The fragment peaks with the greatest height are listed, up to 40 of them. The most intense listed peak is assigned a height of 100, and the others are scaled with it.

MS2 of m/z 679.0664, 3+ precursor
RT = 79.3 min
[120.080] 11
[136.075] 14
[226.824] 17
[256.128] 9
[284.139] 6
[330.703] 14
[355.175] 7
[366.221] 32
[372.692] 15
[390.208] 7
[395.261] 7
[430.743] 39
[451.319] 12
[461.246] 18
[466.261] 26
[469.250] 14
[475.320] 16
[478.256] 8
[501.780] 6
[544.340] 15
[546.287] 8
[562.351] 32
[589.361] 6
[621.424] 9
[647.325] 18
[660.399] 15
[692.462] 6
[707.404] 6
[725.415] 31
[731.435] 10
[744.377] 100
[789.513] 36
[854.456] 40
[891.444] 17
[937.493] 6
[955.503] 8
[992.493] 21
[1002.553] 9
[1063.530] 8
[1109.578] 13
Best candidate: [+304.2071]-GAVGAAEAAMIPAGLK[+304.2071] (prob. 0.99)
Mods: a TMTpro tag on the N-terminus and a TMTpro tag on K16; Molecular formula: C78[13C]14H157N19[15N]4O25S; Share of listed intensity explained: 16%; Cleavages seen: 8 of 15; Measured neutral mass: 2034.177 Da; Residues whose order the peaks leave open: G1-G4, E7-A9, M10-I11, G14-L15
Peak labels: 395.261: y5^2, 451.319: y1, 589.361: b4, 621.424: y3, 660.399: b5, 692.462: y4, 731.435: b6, 789.513: y5, 1002.553: b9

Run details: Digestion of the proteins employed trypsin. Spectra were acquired on Orbitrap Fusion Lumos.